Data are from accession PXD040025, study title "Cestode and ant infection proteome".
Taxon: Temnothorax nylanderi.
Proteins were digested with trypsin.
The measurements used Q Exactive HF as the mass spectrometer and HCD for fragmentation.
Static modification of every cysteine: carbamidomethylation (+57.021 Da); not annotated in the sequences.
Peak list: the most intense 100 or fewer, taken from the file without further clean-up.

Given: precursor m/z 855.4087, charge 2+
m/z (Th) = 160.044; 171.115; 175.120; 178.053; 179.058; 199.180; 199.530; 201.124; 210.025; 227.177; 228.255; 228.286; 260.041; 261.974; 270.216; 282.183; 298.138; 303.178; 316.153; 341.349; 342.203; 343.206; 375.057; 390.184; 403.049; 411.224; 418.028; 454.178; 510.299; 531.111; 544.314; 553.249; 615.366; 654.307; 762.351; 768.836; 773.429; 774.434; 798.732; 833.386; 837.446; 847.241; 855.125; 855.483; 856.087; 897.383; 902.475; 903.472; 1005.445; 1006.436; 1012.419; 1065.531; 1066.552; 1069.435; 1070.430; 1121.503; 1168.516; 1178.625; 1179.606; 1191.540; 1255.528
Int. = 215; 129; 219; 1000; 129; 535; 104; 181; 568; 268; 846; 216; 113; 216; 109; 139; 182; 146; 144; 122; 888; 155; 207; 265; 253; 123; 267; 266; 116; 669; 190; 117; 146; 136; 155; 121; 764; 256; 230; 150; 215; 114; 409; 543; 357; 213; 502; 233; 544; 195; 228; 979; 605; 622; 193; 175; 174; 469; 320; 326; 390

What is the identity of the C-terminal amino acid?
K, that is, lysine.

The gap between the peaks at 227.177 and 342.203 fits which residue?
A residue mass of 115.027, that of aspartate (D), matches the observed gap of 115.026.

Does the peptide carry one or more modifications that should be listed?
Yes, namely oxidation on M15.

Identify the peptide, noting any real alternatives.
LLDLSVGDAGDTVCM(+15.99)K
Match confidence: very high, 99%
Other contenders: n/a

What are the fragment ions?
ion	m/z
y3	454.178
y4	553.249
y5	654.307
y8	897.383
y9	1012.419
y10	1069.435
y11	1168.516
y12	1255.528
b2	227.177
b3	342.203
y3-CH4SO	390.184
y7-CH4SO	762.351
y8-CH4SO	833.386
y12-CH4SO	1191.540
a2	199.180
internal-DLS	316.153
b3 13C	343.206
y10 13C	1070.430

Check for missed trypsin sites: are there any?
There are none.

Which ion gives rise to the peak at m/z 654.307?
Ion: y5. m/z: 654.307. Corresponds to the last 5 residues (TVCMK), charge 1+.

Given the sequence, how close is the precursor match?
That is an error of +1.0 ppm, since the calculated m/z is 855.4079.

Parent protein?
Uncharacterized protein LOC112466306 isoform X1 (LOC112466306, A0A6J1R636, Temnothorax curvispinosus), residues 55 to 70 (other genes whose proteins hold it: 1).